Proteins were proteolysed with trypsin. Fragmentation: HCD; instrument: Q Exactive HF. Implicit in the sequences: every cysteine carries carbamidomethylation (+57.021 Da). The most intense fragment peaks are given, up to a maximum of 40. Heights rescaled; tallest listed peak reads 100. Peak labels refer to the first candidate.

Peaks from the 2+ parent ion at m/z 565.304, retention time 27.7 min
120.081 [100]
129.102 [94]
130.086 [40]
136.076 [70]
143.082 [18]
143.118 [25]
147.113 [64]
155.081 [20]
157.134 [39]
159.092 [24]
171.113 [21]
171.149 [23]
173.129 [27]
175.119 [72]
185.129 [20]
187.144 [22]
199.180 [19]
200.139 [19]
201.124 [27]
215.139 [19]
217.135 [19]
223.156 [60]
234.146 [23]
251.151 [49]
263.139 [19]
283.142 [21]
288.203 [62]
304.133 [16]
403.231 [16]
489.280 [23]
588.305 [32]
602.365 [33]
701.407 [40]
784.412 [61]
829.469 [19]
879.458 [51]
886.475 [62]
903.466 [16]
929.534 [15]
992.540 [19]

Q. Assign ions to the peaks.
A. {"120.081": "immonium F", "175.119": "y1", "223.156": "a2", "879.458": "y7", "251.151": "b2", "992.540": "y8", "403.231": "y3"}

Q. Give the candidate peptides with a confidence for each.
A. HLFITDIDR
Match probability: 0.98

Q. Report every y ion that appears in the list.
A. y1, y3, y7 and y8.

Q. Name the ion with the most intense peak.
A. The ion immonium F gives the peak at m/z 120.081; it corresponds to the immonium ion of phenylalanine.

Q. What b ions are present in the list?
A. b2.